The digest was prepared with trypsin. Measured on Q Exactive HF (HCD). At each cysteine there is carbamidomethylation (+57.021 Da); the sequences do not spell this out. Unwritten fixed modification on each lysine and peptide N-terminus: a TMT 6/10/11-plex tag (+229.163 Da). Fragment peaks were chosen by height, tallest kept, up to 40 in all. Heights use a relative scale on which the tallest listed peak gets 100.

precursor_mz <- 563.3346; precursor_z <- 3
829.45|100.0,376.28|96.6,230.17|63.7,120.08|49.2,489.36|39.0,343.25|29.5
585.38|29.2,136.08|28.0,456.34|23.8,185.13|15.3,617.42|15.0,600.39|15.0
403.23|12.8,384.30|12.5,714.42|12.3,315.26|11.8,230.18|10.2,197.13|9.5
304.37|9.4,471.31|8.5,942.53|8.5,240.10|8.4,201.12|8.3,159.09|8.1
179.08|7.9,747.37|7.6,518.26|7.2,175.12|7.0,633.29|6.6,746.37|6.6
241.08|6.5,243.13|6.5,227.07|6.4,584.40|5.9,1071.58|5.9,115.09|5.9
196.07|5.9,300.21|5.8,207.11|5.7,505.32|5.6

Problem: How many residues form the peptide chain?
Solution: 10 amino acid residues.

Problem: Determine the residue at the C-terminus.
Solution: Lysine, i.e. K.

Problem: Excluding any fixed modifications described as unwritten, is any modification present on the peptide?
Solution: Nope.

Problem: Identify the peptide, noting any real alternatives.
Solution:
1) ILEEDLEQIK 0.99

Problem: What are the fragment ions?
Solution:
| m/z | ion |
|---|---|
| 230.17 | tag ion |
| 243.13 | int(LE) |
| 315.26 | a1 |
| 343.25 | b1 |
| 376.28 | y1 |
| 456.34 | b2 |
| 489.36 | y2 |
| 585.38 | b3 |
| 600.39 | y3-NH3 |
| 617.42 | y3 |
| 714.42 | b4 |
| 829.45 | b5 |
| 942.53 | b6 |
| 1071.58 | b7 |

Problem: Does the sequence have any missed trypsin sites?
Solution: No, none.